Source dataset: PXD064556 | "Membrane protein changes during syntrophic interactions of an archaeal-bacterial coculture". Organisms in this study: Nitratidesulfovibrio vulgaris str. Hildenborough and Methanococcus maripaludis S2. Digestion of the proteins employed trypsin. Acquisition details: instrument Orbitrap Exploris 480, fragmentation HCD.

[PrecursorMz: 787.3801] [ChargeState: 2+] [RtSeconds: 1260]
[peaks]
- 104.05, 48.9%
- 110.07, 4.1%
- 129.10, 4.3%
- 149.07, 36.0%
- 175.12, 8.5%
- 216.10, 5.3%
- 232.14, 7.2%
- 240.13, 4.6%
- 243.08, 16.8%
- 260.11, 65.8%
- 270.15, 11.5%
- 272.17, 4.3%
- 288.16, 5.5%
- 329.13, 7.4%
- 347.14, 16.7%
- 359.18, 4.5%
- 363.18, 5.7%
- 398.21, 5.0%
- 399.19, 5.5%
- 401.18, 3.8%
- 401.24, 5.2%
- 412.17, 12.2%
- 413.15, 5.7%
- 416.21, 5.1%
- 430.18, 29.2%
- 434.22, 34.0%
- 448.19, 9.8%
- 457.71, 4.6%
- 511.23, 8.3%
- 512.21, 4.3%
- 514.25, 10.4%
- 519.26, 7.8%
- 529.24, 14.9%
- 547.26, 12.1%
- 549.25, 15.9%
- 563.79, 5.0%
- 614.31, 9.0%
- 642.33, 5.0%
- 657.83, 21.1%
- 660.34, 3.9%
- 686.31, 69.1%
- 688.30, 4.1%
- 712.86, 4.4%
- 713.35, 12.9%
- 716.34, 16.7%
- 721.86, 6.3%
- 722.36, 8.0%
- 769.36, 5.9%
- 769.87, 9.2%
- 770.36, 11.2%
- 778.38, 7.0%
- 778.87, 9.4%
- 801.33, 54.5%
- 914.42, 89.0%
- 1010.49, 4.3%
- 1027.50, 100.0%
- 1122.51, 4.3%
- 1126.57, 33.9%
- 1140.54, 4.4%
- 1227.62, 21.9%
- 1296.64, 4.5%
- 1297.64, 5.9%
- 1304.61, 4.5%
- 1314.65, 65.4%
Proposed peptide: MQSTVILDHDAMGR (prob. 0.99)
Formula: C64H108N20O22S2
Calculated monoisotopic mass: 1572.7388 Da
Matched intensity: 85%
Cleavages seen: 13 of 13
Protein: Bifunctional protein PyrR (pyrR, Q72CA0)
Location: 1-14
Taxon: Nitratidesulfovibrio vulgaris
Measured neutral mass: 1572.746 Da
Fragment matches: Imm-M = 104.05, Imm-H = 110.07, y1 = 175.12, internal-QS = 216.10, y2 = 232.14, b2-NH3 = 243.08, b2 = 260.11, internal-STV-H2O = 270.15, internal-STV = 288.16, b3-H2O = 329.13, b3 = 347.14, y3 = 363.18, internal-STVI = 401.24, internal-QSTV = 416.21, b4-H2O = 430.18, y4 = 434.22, b4 = 448.19, y8^2 = 457.71, y9^2 = 514.25, a5 = 519.26, b5-H2O = 529.24, b5 = 547.26, y5 = 549.25, y10^2 = 563.79, y11^2 = 614.31, b6-H2O = 642.33, y12^2 = 657.83, b6 = 660.34, y6 = 686.31, y13-H2O^2 = 712.86, y13-NH3^2 = 713.35, y13^2 = 721.86, y13^2+i = 722.36, precursor-H2O^2 = 778.38, precursor-H2O^2+i = 778.87, y7 = 801.33, y8 = 914.42, y9 = 1027.50, y10 = 1126.57, b10 = 1140.54, y11 = 1227.62, y12-H2O = 1296.64, y12-NH3 = 1297.64, y12 = 1314.65